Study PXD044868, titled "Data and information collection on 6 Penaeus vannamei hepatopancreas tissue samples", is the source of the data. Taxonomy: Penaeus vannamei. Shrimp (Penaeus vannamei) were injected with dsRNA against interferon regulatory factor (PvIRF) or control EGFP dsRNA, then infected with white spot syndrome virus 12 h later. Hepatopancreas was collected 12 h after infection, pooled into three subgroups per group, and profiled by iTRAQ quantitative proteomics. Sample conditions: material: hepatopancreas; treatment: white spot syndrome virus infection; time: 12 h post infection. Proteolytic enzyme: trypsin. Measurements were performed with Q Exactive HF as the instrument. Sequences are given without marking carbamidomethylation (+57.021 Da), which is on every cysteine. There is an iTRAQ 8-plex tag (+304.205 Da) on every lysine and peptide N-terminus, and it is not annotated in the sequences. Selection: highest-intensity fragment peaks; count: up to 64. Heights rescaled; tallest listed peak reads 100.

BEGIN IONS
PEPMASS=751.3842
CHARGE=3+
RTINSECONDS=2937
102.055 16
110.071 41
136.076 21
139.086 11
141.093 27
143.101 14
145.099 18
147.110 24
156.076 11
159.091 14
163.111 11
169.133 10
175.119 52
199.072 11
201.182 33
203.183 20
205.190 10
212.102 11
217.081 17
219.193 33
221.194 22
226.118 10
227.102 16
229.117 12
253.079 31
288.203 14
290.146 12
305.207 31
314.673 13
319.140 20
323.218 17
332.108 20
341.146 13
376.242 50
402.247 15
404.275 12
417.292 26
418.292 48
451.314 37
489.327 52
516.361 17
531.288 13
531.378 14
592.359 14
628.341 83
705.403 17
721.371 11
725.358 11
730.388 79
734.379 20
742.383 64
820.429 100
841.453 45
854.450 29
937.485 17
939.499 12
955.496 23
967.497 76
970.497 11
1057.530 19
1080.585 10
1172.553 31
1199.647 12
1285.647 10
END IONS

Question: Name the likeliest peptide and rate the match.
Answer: AITDDFIN(deam)SEVNPENIR (very strong)

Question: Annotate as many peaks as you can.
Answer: 102.055 [immonium E] | 175.119 [y1] | 288.203 [y2] | 314.673 [y5^2] | 332.108 [int TDD] | 341.146 [int NPE] | 402.247 [y3] | 489.327 [b2] | 531.288 [y4] | 628.341 [y5] | 705.403 [b4] | 725.358 [y6-17] | 742.383 [y6] | 820.429 [b5] | 841.453 [y7] | 967.497 [b6] | 970.497 [y8] | 1057.530 [y9] | 1080.585 [b7] | 1172.553 [y10] | 1285.647 [y11]

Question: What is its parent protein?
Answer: glutamate carboxypeptidase II (C7M84_003149, A0A423TNU3), residues 64 to 80.